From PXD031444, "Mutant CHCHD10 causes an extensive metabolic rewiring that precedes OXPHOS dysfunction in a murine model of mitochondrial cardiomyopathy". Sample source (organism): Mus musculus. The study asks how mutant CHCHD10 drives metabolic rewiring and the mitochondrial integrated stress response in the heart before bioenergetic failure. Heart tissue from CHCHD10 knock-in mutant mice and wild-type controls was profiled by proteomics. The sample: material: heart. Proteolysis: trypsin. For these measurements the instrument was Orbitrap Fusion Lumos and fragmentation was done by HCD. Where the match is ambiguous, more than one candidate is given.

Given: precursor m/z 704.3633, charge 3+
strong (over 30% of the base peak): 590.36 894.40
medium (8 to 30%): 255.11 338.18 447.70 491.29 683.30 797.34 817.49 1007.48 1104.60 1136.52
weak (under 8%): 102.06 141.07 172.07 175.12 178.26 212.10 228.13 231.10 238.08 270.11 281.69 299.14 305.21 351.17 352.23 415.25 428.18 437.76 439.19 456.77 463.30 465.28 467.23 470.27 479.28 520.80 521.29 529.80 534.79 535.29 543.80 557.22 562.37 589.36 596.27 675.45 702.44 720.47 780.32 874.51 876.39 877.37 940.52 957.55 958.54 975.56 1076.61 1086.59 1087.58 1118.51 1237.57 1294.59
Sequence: (+304.21)-WVLNGTELPNSEEYR
Probability correct: 0.99
Monoisotopic mass: 2110.0656 Da | Bonds covered: 13 of 14 | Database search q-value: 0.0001 | Species: Mus musculus | Precursor neutral mass: 2110.068 Da | Order taken from the database: L3-N4
Labelled peaks: 175.12 -> y1, 338.18 -> y2, 467.23 -> y3, 596.27 -> y4, 683.30 -> y5, 797.34 -> y6, 894.40 -> y7, 447.70 -> y7(2+), 1007.48 -> y8, 1136.52 -> y9, 1237.57 -> y10, 1294.59 -> y11, 491.29 -> b1, 590.36 -> b2, 817.49 -> b4, 874.51 -> b5, 975.56 -> b6, 1104.60 -> b7, 780.32 -> y6-NH3, 876.39 -> y7-H2O, 877.37 -> y7-NH3, 439.19 -> y7-NH3(2+), 1118.51 -> y9-H2O, 957.55 -> b6-H2O, 958.54 -> b6-NH3, 1086.59 -> b7-H2O, 1087.58 -> b7-NH3, 463.30 -> a1, 562.37 -> a2, 675.45 -> a3, 1076.61 -> a7, 172.07 -> int. NG, 212.10 -> int. PN, 228.13 -> int. LN, 231.10 -> int. TE, 299.14 -> int. PNS, 428.18 -> int. PNSE, 557.22 -> int. PNSEE, 102.06 -> imm(E), 305.21 -> tag ion